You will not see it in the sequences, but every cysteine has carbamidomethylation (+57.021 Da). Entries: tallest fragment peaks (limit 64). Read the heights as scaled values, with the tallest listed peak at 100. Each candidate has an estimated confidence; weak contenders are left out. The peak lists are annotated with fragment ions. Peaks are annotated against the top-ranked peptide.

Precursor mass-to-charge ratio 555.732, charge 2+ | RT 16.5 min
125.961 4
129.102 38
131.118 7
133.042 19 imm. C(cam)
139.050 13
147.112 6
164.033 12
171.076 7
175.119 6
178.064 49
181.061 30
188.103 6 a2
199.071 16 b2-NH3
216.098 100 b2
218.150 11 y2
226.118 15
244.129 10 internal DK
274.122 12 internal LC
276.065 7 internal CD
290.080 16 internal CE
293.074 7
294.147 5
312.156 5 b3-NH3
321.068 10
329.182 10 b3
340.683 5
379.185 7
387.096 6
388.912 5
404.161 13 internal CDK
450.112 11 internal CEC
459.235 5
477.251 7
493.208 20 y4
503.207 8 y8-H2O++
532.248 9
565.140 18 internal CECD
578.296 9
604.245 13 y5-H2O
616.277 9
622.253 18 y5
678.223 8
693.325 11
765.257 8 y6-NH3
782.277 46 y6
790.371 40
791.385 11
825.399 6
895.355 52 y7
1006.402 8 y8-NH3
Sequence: SQLCECDKA - confident, 99%
Modifications: only the fixed ones
Formula: C42H71N13O18S2
Monoisotopic mass: 1109.4481 Da
Intensity explained: 55%
Cleavages seen: 5 of 8
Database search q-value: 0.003
From protein: Phospholipase A2, membrane associated (PLA2G2A, P14555)
Protein positions: 105-113
Protein's organism: Homo sapiens
Measured neutral mass: 1109.449 Da
Peptide ends: one end was not made by the enzyme
Order not shown by the fragments: S1-Q2, C6-D7, K8-A9

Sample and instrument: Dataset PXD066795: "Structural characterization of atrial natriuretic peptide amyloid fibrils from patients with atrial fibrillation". Source species: Homo sapiens. Sample details: material: atrial amyloid fibril water extract; clinical group: atrial fibrillation with isolated atrial amyloidosis; extract: water extract of fibrils, trypsin digest. Proteins were digested with trypsin. For these measurements the instrument was Q Exactive HF and fragmentation was done by HCD.